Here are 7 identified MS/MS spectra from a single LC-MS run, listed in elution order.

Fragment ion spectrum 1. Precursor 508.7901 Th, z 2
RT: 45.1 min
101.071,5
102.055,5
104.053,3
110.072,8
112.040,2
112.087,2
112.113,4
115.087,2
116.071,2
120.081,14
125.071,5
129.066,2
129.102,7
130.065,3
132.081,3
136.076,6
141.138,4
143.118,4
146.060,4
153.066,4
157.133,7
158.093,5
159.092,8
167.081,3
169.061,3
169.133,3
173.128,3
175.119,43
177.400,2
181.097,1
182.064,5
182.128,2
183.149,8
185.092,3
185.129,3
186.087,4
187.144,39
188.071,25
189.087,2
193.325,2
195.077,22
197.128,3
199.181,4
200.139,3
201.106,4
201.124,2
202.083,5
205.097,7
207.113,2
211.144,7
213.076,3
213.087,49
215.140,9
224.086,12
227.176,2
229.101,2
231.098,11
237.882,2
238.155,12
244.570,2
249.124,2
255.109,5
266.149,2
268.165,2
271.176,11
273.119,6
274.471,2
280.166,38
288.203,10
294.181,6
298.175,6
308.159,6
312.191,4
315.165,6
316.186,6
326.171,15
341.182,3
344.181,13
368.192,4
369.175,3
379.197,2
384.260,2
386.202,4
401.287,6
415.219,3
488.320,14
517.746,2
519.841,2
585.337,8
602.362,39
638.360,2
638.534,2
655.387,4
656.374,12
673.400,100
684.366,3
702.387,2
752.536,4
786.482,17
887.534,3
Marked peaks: {"y1 +R": 175.119, "y2 +I": 288.203, "y3 +L": 401.287, "y4 +S": 488.320, "y5 +N": 602.362, "y6 +A": 673.400, "y7 +L": 786.482, "y8 +T": 887.534, "b2 +[+42.0106]-ST": 231.098, "b3 +L": 344.181, "b4 +A": 415.219, "y1-17": 158.093, "y2-17": 271.176, "y3-17": 384.260, "y5-17": 585.337, "y6-18": 655.387, "y6-17": 656.374, "b2-18": 213.087, "b3-18": 326.171, "a1": 102.055, "a3": 316.186, "int LA-28": 157.133, "int SL-28": 173.128, "int LA": 185.129, "int AN": 186.087, "int TL-28": 187.144, "int TL-18": 197.128, "int LI-28": 199.181, "int SL": 201.124, "int NS": 202.083, "int TL": 215.140, "int LI": 227.176, "int ANS-18": 255.109, "int ANS": 273.119, "int NSL": 315.165, "int LANS": 386.202, "immonium R-17": 112.087}
Top candidate: [+42.0106]-STLANSLIR
Probability correct: 0.99
Mods: acetylation on the N-terminus; Molecular formula: C43H77N13O15

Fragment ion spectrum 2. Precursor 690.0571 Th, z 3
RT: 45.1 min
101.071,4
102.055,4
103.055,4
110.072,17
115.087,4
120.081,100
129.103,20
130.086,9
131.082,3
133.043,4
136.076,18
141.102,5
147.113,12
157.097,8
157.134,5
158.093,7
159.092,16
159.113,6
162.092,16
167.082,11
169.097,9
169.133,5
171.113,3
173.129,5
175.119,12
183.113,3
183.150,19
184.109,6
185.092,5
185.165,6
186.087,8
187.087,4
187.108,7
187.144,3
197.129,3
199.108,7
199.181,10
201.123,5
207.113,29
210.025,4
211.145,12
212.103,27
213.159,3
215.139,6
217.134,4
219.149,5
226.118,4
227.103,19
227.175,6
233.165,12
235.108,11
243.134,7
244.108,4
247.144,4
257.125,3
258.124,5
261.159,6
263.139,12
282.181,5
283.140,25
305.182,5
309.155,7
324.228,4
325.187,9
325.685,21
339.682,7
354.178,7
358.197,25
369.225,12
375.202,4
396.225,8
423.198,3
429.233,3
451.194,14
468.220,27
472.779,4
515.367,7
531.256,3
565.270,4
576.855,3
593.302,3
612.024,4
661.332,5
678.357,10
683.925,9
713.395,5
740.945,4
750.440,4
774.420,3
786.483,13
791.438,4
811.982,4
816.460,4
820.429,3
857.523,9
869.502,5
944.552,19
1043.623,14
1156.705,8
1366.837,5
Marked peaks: {"y1 +K": 147.113, "y4 +RLV": 515.367, "y7 +GVD": 786.483, "y8 +A": 857.523, "y9 +S": 944.552, "y9^2+": 472.779, "y10 +V": 1043.623, "y11 +I": 1156.705, "y13 +PI": 1366.837, "y13^2+": 683.925, "y14^2+ +N": 740.945, "y16^2+ +AA": 811.982, "y18^3+ +PN": 612.024, "b2 +FS": 235.108, "y1-18": 129.103, "y1-17": 130.086, "a2": 207.113, "int NAA": 257.125, "int PNA": 283.140, "int PII": 324.228, "int NPI": 325.187, "int PNAA": 354.178, "int ANPI": 396.225, "int PNAAN": 468.220, "int PNAANP": 565.270, "immonium F": 120.081}
Top candidate: FSPNAANPIIVSAGVDRLVK
Probability correct: 0.99
Mods: none; Molecular formula: C93H154N26O27

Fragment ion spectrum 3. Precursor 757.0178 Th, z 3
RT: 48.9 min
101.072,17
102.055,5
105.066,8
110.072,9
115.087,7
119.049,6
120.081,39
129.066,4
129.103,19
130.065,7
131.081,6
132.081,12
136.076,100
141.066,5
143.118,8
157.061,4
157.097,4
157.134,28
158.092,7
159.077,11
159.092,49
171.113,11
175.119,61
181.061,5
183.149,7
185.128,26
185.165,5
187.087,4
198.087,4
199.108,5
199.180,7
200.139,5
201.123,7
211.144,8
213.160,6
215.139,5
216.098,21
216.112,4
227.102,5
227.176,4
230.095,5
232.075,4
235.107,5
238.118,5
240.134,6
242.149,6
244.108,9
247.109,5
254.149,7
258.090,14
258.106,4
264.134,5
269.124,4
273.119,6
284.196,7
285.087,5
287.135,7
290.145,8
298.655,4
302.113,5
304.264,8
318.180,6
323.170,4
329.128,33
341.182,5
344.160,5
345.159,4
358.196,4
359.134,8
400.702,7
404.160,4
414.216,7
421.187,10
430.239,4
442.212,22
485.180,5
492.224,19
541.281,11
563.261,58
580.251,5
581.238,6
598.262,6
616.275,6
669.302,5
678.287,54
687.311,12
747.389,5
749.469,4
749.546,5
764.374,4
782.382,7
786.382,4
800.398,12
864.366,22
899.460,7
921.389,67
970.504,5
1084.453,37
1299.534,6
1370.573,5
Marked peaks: {"y1 +R": 175.119, "y2 +D": 290.145, "y3 +M": 421.187, "y4 +A": 492.224, "y5 +A": 563.261, "y6 +D": 678.287, "y7 +W": 864.366, "y8 +G": 921.389, "y9 +Y": 1084.453, "y11 +SQ": 1299.534, "y12 +A": 1370.573, "b2 +LA": 185.128, "b6": 616.275, "b7 +A": 687.311, "b8 +L": 800.398, "b9 +V": 899.460, "b10 +A": 970.504, "y1-17": 158.092, "y2-17": 273.119, "y3-17": 404.160, "b3-18": 254.149, "b4-18": 341.182, "b6-18": 598.262, "b7-18": 669.302, "b8-18": 782.382, "a2": 157.134, "int AS-28": 131.081, "int AS-18": 141.066, "int VA-28": 143.118, "int AS": 159.077, "int VA": 171.113, "int LV-28": 185.165, "int SQ-18": 198.087, "int LV": 213.160, "int SQ": 216.098, "int GW-28": 216.112, "int PC[+57.0215]-28": 230.095, "int C[+57.0215]A": 232.075, "int GW": 244.108, "int PC[+57.0215]": 258.090, "int DAA": 258.106, "int ASQ-18": 269.124, "int ALV": 284.196, "int ASQ": 287.135, "int WD": 302.113, "int PC[+57.0215]A": 329.128, "int C[+57.0215]AL": 345.159, "int GWD": 359.134, "int PC[+57.0215]AL": 442.212, "int PC[+57.0215]ALV": 541.281, "immonium Q": 101.072, "immonium Y": 136.076, "immonium W": 159.092}
Top candidate: LASSPC[+57.0215]ALVASQYGWDAAMDR
Probability correct: 0.99
Mods: carbamidomethylation on C6; Molecular formula: C97H149N27O32S2

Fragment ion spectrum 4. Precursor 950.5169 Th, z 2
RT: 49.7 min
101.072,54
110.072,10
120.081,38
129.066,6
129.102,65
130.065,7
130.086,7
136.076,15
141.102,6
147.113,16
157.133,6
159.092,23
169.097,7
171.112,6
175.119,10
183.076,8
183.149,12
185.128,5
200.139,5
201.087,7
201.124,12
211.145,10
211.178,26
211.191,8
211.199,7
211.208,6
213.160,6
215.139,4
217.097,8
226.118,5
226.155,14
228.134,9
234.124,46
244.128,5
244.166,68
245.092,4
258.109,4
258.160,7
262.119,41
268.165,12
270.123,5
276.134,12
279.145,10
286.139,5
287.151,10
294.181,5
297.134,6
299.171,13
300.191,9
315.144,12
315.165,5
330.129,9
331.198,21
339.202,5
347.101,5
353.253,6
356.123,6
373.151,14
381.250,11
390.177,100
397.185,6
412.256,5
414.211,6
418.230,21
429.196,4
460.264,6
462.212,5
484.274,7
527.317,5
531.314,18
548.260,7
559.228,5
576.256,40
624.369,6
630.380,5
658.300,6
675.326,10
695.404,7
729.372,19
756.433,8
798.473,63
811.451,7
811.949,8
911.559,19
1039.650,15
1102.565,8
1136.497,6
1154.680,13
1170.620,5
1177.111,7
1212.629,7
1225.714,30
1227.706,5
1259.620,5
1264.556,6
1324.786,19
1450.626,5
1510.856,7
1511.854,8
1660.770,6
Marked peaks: {"y1 +K": 147.113, "y2 +P": 244.166, "y3 +S": 331.198, "y4 +S": 418.230, "y5 +L": 531.314, "y6 +V": 630.380, "y8 +PA": 798.473, "y9 +L": 911.559, "y10 +K": 1039.650, "y11 +D": 1154.680, "y12 +A": 1225.714, "y13 +V": 1324.786, "y14 +W": 1510.856, "b2 +NF": 262.119, "b3 +Q": 390.177, "b4 +W": 576.256, "b5 +V": 675.326, "b9": 1102.565, "y1-18": 129.102, "y1-17": 130.086, "y2-18": 226.155, "y15-17^2+": 811.451, "b2-17": 245.092, "b3-17": 373.151, "b4-17": 559.228, "b5-17": 658.300, "a2": 234.124, "a4": 548.260, "int PA-28": 141.102, "int PA": 169.097, "int VA": 171.112, "int LP-28": 183.149, "int LS": 201.124, "int LP": 211.145, "int VL": 213.160, "int DK": 244.128, "int PAV": 268.165, "int FQ": 276.134, "int VAD": 286.139, "int QW-28": 287.151, "int VLS": 300.191, "int QW": 315.144, "int ADK": 315.165, "int LPAV": 381.250, "int QWV": 414.211, "int FQW": 462.212, "immonium Q": 101.072, "immonium F": 120.081, "immonium W": 159.092, "y15-17^2+ isotope": 811.949, "y14 isotope": 1511.854}
Top candidate: NFQWVADKLPAVLSSPK
Probability correct: 0.99
Mods: none; Molecular formula: C89H138N22O24

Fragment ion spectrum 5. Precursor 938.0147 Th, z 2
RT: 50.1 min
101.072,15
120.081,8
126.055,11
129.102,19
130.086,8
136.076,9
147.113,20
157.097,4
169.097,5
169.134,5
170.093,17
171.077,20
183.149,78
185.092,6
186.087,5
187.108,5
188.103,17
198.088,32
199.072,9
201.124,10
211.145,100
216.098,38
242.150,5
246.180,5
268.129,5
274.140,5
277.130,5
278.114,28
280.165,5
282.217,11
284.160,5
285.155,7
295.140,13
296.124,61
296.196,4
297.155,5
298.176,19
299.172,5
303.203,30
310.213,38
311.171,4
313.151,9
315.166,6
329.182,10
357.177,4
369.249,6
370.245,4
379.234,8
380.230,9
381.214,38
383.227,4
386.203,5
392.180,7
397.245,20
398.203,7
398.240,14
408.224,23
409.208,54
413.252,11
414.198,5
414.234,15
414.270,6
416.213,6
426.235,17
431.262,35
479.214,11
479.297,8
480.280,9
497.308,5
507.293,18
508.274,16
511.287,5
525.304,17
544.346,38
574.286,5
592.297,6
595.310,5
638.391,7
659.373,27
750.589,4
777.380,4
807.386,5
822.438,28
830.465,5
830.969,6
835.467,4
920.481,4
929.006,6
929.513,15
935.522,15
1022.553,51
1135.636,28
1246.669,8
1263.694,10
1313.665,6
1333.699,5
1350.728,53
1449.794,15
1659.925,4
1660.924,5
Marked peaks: {"y1 +K": 147.113, "y2 +V": 246.180, "y3 +G": 303.203, "y4 +Q": 431.262, "y5 +I": 544.346, "y6 +D": 659.373, "y7 +Y": 822.438, "y8 +L": 935.522, "y9 +S": 1022.553, "y10 +L": 1135.636, "y11 +Q": 1263.694, "y12 +S": 1350.728, "y13 +V": 1449.794, "y15 +PL": 1659.925, "y15^2+": 830.465, "b2 +QS": 216.098, "b3 +P": 313.151, "b4 +L": 426.235, "b5 +V": 525.304, "y1-18": 129.102, "y1-17": 130.086, "y4-18": 413.252, "y4-17": 414.234, "y11-17": 1246.669, "y12-17": 1333.699, "b2-18": 198.088, "b2-17": 199.072, "b3-18": 295.140, "b3-17": 296.124, "b4-18": 408.224, "b4-17": 409.208, "b5-18": 507.293, "b5-17": 508.274, "b6-17": 595.310, "b8-18": 835.467, "b12-18": 1313.665, "a1": 101.072, "a2": 188.103, "a3": 285.155, "a4": 398.240, "a5": 497.308, "parent-18^2+": 929.006, "int GV": 157.097, "int VS-18": 169.097, "int PL-28": 183.149, "int SP": 185.092, "int QG": 186.087, "int VS": 187.108, "int LS": 201.124, "int PL": 211.145, "int QL": 242.150, "int SPL-18": 280.165, "int VSQ-18": 297.155, "int SPL": 298.176, "int IQG": 299.172, "int PLV": 310.213, "int SQL-18": 311.171, "int VSQ": 315.166, "int SQL": 329.182, "int DIQ": 357.177, "int LYD": 392.180, "int SPLV": 397.245, "int DIQG": 414.198, "int SQLS": 416.213, "int SLYD": 479.214, "int PLVSQL": 638.391, "immonium Y": 136.076, "y15^2+ isotope": 830.969, "y15 isotope": 1660.924}
Top candidate: QSPLVSQLSLYDIQGVK
Probability correct: 0.99
Mods: none; Molecular formula: C84H139N21O27

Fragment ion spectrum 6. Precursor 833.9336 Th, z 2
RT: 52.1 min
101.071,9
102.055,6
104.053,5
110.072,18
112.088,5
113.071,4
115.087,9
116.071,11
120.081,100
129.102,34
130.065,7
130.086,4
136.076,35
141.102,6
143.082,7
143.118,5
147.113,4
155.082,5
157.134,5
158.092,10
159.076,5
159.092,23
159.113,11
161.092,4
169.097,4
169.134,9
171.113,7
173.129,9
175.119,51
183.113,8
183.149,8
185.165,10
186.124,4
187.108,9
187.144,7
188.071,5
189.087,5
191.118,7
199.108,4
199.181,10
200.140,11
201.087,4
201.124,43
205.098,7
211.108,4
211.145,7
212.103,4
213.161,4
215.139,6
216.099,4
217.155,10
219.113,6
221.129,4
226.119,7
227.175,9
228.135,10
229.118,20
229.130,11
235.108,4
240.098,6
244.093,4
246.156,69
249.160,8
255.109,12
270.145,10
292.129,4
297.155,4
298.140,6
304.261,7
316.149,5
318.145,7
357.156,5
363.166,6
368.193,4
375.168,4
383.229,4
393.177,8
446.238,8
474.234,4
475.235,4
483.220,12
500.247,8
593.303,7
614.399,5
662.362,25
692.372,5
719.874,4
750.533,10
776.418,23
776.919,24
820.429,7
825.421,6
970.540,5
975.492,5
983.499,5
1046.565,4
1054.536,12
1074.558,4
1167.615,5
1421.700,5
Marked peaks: {"y1 +R": 175.119, "y2 +A": 246.156, "y4 +AE": 446.238, "y5 +F": 593.303, "y6 +V": 692.372, "y7 +Q": 820.429, "y8 +Y": 983.499, "y9 +A": 1054.536, "y10 +I": 1167.615, "y11^2+ +R": 662.362, "y12^2+ +D": 719.874, "y13^2+ +L": 776.418, "b2 +DL": 229.118, "b4 +DR": 500.247, "b8": 975.492, "b9 +V": 1074.558, "b12 +FAE": 1421.700, "y1-17": 158.092, "y2-17": 229.130, "b2-18": 211.108, "b4-17": 483.220, "a2": 201.124, "a3": 316.149, "a9": 1046.565, "parent-17^2+": 825.421, "int FA-28": 191.118, "int QV-28": 200.140, "int AE": 201.087, "int FA": 219.113, "int QV": 228.135, "int AY": 235.108, "int YQ": 292.129, "int AYQ": 363.166, "immonium Q": 101.071, "immonium E": 102.055, "immonium R-17": 112.088, "immonium F": 120.081, "immonium Y": 136.076, "y13^2+ isotope": 776.919}
Top candidate: DLDRIAYQVFAEAR
Probability correct: 0.99
Mods: none; Molecular formula: C74H115N21O23

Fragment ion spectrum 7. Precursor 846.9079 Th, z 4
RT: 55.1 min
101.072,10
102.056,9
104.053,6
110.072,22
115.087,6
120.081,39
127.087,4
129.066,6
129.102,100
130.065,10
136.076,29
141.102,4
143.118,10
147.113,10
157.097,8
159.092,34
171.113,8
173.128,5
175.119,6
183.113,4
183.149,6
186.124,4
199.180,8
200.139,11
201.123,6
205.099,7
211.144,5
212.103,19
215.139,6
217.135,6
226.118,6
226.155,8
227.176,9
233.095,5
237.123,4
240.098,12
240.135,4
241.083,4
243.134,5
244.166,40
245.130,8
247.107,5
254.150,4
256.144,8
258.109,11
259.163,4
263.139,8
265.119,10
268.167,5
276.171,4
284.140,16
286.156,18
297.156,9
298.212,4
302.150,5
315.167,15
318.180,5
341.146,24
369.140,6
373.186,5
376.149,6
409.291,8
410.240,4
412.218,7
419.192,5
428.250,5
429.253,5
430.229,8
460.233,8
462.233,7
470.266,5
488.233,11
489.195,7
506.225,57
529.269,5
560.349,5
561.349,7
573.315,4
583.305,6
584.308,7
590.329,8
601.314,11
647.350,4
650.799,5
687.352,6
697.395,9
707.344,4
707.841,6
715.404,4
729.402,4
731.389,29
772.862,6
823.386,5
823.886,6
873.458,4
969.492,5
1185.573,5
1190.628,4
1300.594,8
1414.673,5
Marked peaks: {"y1 +K": 147.113, "y2 +P": 244.166, "y6": 731.389, "y8 +TH": 969.492, "y10 +TD": 1185.573, "y11 +D": 1300.594, "y11^2+": 650.799, "y12^2+ +L": 707.344, "y13^2+ +M": 772.862, "y14^2+ +T": 823.386, "b2 +AK": 200.139, "b3 +D": 315.167, "b4 +F": 462.233, "b5 +K": 590.329, "b7 +PW": 873.458, "b10 +FGI": 1190.628, "y1-18": 129.102, "y2-18": 226.155, "b2-17": 183.113, "b3-18": 297.156, "int PFG": 302.150, "int FGI": 318.180, "int PWFGI": 601.314, "immonium Q": 101.072, "immonium E": 102.056, "immonium M": 104.053, "immonium H": 110.072, "immonium F": 120.081, "immonium Y": 136.076, "immonium W": 159.092, "y12^2+ isotope": 707.841, "y14^2+ isotope": 823.886}
Top candidate: AKDFKPWFGIEQEYTMLDTDTHPFGWPK
Probability correct: 0.99
Mods: none; Molecular formula: C160H222N36O44S

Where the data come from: The sample under study is from Macrostomum lignano. Experimental condition: strain: DV1. Digest: trypsin. MS/MS on Q Exactive, fragmentation by HCD.